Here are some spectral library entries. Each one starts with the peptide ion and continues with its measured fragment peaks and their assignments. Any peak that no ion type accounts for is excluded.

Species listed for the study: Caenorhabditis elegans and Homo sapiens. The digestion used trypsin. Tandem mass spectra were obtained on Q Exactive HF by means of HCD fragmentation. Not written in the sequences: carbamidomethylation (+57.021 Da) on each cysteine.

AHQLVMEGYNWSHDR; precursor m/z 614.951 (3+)
<pre>
136.076	100 [immonium Y]
159.092	28 [immonium W]
175.119	56 [y1]
181.109	32 [a2]
209.104	79 [b2]
337.161	34 [b3]
341.218	14 [int. QLV]
427.206	15 [y3]
450.247	27 [b4]
514.240	45 [y4]
549.318	23 [b5]
700.316	29 [y5]
814.363	24 [y6]
1034.442	17 [y8]
1163.479	13 [y9]
1294.522	13 [y10]
</pre>
Certainty: confident, 99%

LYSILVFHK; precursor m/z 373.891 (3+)
<pre>
84.082	13 [immonium K-NH3]
86.097	100 [immonium L/I]
110.072	22 [immonium H]
120.081	18 [immonium F]
129.103	18 [y1-H2O]
130.087	18 [y1-NH3]
136.076	55 [immonium Y]
147.113	36 [y1]
173.129	29 [int. SI-CO]
185.165	4 [int. LV-CO]
199.180	8 [int. IL-CO]
201.122	8 [int. SI]
213.159	7 [int. LV]
223.109	6 [int. YS-CO]
227.175	4 [int. IL]
249.160	11 [a2]
251.103	4 [int. YS]
257.140	4 [int. FH-CO]
266.160	9 [y2-H2O]
277.156	5 [b2]
284.171	15 [y2]
285.134	16 [int. FH]
346.176	11 [b3-H2O]
364.186	5 [b3]
384.202	4 [int. VFH]
431.240	10 [y3]
530.310	6 [y4]
643.391	8 [y5]
843.509	3 [y7]
</pre>
Certainty: confident, 99%